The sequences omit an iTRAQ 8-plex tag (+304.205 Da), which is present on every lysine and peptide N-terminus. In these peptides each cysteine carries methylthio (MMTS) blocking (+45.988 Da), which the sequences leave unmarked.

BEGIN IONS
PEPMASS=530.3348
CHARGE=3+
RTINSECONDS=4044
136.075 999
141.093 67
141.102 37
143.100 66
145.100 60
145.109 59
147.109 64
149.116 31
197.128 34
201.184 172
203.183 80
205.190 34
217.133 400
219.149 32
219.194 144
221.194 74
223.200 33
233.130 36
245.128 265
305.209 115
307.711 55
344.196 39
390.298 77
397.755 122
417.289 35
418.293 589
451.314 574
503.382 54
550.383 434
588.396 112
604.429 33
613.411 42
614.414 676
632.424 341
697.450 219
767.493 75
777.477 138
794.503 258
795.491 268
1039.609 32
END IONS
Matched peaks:
451.314: y1
550.383: y2
697.450: y3
794.503: y4
397.755: y4^2
418.293: b1
632.424: b3
795.491: b4
1039.609: b6
614.414: b3-H2O
777.477: b4-H2O
390.298: a1
503.382: a2
604.429: a3
767.493: a4
217.133: internal PF-CO
245.128: internal PF
344.196: internal PFV
136.075: Imm-Y
305.209: whole tag
Assignment: LLTYPFVK, high, 99%
Elemental formula: C64[13C]14H125N15[15N]2O17 | Error: -1.5 ppm | Share of listed intensity explained: 82% | Bond coverage: 6 of 7 | Neutral mass: 1587.983 Da

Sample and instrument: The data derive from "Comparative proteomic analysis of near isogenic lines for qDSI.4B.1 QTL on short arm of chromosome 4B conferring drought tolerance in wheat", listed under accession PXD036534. The origin of the sample is Triticum aestivum. Sample conditions: strain: near-isogenic line pair qDSI.4B.1-8; material: flag leaf; time: 7 days after anthesis; fraction: 8. The digestion used trypsin. Recorded on Q Exactive HF.